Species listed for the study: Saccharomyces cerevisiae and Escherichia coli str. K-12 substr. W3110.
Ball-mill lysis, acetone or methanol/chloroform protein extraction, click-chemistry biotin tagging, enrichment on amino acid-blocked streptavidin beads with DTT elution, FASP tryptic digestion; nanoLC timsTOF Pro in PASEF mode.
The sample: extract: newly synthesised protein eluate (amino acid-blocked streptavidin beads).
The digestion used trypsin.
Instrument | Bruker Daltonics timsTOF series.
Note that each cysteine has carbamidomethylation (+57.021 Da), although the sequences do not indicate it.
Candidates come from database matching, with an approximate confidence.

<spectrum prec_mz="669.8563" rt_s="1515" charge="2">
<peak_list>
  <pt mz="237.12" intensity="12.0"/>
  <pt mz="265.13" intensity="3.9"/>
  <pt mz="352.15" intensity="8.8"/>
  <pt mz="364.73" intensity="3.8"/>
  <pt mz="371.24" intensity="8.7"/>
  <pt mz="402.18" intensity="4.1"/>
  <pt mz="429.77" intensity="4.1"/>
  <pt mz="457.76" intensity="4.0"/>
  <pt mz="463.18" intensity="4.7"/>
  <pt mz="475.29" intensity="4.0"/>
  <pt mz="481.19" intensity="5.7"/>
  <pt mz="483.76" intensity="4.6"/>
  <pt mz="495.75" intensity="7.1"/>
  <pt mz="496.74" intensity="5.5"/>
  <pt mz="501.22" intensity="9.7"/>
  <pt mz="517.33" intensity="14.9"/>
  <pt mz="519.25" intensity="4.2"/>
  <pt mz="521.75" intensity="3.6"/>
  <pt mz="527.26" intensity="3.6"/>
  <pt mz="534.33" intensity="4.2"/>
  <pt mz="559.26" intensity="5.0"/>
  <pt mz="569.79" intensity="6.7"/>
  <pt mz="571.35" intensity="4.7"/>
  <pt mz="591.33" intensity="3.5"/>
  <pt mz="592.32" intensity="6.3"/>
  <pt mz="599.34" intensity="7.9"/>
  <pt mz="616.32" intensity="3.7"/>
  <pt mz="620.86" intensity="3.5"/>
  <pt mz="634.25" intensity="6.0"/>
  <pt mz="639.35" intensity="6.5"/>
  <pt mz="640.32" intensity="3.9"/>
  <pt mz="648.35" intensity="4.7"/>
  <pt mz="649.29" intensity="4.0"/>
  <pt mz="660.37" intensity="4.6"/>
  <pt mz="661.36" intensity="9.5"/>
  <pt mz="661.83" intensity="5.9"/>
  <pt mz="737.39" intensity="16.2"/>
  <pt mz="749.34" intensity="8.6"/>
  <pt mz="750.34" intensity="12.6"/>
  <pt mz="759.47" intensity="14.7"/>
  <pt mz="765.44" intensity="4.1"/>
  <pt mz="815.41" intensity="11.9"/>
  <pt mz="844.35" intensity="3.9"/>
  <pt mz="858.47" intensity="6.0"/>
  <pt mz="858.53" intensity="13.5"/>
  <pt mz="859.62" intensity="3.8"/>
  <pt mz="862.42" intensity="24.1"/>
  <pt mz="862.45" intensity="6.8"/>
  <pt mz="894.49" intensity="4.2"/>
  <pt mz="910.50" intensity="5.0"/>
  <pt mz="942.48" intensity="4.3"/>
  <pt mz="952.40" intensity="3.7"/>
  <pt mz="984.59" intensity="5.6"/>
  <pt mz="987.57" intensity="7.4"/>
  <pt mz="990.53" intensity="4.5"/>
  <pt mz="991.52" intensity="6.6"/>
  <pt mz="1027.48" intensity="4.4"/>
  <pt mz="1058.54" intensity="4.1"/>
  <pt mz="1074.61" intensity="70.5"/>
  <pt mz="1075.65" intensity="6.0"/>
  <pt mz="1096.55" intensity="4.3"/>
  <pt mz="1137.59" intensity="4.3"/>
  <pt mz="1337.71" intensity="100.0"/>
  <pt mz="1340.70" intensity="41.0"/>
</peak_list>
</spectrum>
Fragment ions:
m/z 1074.61: y9+
m/z 517.33: y4+
m/z 759.47: y6+
m/z 858.53: y7+
m/z 237.12: a2+
m/z 661.36: precursor-NH3++
m/z 352.15: b3+
m/z 987.57: y8+
m/z 481.19: b4+
m/z 463.18: b4-H2O+
m/z 429.77: y7++
Suggested sequence: TYSEVLEKELK, 99%
Error: -7.3 ppm; Intensity explained: 27%; Cleavages seen: 5 of 10; Organism: Escherichia coli; Neutral mass: 1337.698 Da; Termini: one end was not made by the enzyme